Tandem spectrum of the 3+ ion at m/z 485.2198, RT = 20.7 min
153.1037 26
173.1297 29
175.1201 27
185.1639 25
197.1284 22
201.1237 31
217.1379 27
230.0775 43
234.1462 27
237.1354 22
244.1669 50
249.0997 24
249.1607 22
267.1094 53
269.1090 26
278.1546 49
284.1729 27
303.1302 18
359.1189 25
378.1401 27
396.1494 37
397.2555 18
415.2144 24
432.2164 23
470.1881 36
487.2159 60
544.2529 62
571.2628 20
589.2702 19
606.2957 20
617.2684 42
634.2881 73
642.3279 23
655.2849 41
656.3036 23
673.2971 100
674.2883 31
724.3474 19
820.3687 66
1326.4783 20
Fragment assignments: y2 278.1546; y3 415.2144; y4 544.2529; y5 673.2971; y6 820.3687; b4 487.2159; b5 634.2881; y5-H2O 655.2849; b4-NH3 470.1881; int(ND) 230.0775; int(EH-H2O) 249.0997; int(EH) 267.1094; int(HM) 269.1090; int(NDE) 359.1189; int(EEH-H2O) 378.1401; int(EEH) 396.1494
Likeliest peptide: KNDEFFEEHMK
Match probability: 99%
Not ruled out: -
Mods: none
Elemental formula: C64H92N16O21S
Calculated monoisotopic mass: 1452.6344 Da
Matched intensity: 55%
Bonds covered: 6 of 10
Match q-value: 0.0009

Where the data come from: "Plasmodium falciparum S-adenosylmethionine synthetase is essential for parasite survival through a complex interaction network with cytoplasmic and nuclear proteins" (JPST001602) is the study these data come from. The study characterises S-adenosylmethionine synthetase (PfSAMS) of Plasmodium falciparum with a conditional knockdown and proximity-dependent biotin identification (BioID). Parasite lines expressing PfSAMS fused to GFP-BirA were biotin-labelled, and biotinylated proteins from schizonts or gametocytes were enriched on streptavidin and compared with controls to define the PfSAMS interaction network. Proteolysis: trypsin. Fragmentation used: HCD.